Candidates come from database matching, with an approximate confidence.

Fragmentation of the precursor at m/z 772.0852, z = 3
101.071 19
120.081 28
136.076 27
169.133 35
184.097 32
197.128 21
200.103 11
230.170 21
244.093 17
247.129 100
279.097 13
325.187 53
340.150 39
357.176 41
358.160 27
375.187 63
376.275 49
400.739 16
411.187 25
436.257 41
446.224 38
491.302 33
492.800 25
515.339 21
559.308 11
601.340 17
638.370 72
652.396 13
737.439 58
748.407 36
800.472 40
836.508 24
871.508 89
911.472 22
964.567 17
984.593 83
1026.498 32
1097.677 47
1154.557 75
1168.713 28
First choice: (tmt)-LEEFYDQPVQVVFDK(tmt) (confidence 99%)
Formula: C103[13C]8H166N20[15N]2O31; Theoretical neutral mass: 2313.2298 Da; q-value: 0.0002; Protein match: HD domain-containing protein (DQK91_01955, A0A6P1ZQ63); Order not shown by the fragments: L1-E3, P8-V9
Fragment assignments: immonium Q 101.071, immonium F 120.081, immonium Y 136.076, tag ion 230.170, int(QPV) 325.187, y_1 376.275, y_2 491.302, b_3 601.340, y_3 638.370, y_4 737.439, b_4 748.407, y_5 836.508, b_5 911.472, y_6 964.567, b_6 1026.498, b_7 1154.557

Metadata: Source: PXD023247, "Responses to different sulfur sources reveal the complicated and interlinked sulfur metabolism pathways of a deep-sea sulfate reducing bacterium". Material from Oceanidesulfovibrio marinus was analysed. Experimental condition: run type: fraction series; strain: CS1; material: cells. The proteins underwent trypsin digestion. Mass spectrometer Q Exactive Plus, fragmentation HCD.